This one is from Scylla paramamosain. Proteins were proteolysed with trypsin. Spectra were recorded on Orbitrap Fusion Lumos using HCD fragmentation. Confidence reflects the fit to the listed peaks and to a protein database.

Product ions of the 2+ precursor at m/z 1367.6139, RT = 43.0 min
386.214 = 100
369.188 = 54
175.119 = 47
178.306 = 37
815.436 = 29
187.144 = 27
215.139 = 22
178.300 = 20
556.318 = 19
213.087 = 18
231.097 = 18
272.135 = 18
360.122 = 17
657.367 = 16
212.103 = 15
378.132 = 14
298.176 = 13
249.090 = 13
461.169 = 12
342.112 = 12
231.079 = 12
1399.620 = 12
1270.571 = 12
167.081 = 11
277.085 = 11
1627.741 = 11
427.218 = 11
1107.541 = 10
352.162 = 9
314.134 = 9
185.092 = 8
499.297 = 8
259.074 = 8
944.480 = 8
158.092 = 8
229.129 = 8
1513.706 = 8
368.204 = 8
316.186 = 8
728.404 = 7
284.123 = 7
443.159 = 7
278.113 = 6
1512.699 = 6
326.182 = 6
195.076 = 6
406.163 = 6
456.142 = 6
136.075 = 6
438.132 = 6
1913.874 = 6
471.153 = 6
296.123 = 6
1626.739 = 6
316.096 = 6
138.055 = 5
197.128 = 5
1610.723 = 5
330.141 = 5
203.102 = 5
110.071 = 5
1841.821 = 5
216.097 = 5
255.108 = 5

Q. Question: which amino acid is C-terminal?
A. R = arginine.

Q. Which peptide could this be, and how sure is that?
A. TLTEM[Oxidation]TEASQNLEM[Dioxidation]YESATGIPNR (prob. 90%)

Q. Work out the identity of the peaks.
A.
ion	m/z
imm. Y	136.075
y1-NH3	158.092
y1	175.119
a2	187.144
b2-H2O	197.128
TE-CO internal	203.102
PN internal	212.103
TE-H2O internal	213.087
b2	215.139
SQ internal	216.097
M[Oxidation]T-H2O internal	231.079
TE internal	231.097
M[Oxidation]T internal	249.090
EM[Oxidation]-H2O internal	259.074
y2-NH3	272.135
EM[Oxidation] internal	277.085
b3-H2O	298.176
b3	316.186
SQN internal	330.141
TEM[Oxidation]-H2O internal	360.122
y3-H2O	368.204
y3-NH3	369.188
TEM[Oxidation] internal	378.132
y3	386.214
LEM[Dioxidation] internal	406.163
b4-H2O	427.218
EM[Dioxidation]Y-H2O internal	438.132
EM[Dioxidation]Y internal	456.142
y4	499.297
y5	556.318
y6	657.367
y7	728.404
y8	815.436
y9	944.480
y10	1107.541
y11	1270.571
y12	1399.620
y13	1512.699
y13+i	1513.706
y14	1626.739
y14+i	1627.741
y16	1841.821